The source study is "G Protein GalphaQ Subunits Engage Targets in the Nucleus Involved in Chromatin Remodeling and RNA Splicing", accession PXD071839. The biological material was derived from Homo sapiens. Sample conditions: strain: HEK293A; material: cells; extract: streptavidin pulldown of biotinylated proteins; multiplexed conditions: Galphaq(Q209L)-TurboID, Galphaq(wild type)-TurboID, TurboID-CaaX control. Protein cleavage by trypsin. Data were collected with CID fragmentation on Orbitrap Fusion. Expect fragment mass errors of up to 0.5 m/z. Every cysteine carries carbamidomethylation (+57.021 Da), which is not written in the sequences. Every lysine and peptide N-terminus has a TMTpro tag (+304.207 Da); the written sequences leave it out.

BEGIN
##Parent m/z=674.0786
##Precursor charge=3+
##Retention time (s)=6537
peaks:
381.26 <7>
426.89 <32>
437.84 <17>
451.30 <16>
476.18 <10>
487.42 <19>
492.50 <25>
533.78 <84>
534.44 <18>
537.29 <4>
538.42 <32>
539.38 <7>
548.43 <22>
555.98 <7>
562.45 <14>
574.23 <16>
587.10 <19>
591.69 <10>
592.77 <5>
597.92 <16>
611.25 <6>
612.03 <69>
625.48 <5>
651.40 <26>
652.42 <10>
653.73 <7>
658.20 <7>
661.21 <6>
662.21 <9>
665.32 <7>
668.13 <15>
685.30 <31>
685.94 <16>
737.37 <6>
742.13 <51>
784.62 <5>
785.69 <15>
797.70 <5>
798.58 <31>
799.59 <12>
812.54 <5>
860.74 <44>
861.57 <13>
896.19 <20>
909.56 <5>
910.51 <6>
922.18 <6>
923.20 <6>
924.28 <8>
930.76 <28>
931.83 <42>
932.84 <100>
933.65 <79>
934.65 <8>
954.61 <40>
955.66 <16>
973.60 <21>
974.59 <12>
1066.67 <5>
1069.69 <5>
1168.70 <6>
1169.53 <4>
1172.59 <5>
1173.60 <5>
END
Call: KDVDGVFLSK (very strong, 99%)
Precursor error: -2.3 ppm | Intensity explained: 44% | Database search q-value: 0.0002 | Protein match: Keratin, type II cytoskeletal 78 (KRT78, Q8N1N4) | Position in protein: 220-229 | Species: Homo sapiens | Neutral mass: 2019.214 Da
Ions assigned: 426.89: b2++, 451.30: y1, 533.78: b4++, 538.42: y2, 539.38: y2 iso1, 562.45: b5++, 612.03: b6++, 651.40: y3, 652.42: y3 iso1, 668.13: p-H2O+++, 685.30: b7++, 737.37: b1, 742.13: b8++, 785.69: b9++, 798.58: y4, 799.59: y4 iso1, 954.61: y6, 955.66: y6 iso1, 1066.67: b4, 1069.69: y7, 1168.70: y8, 1169.53: y8 iso1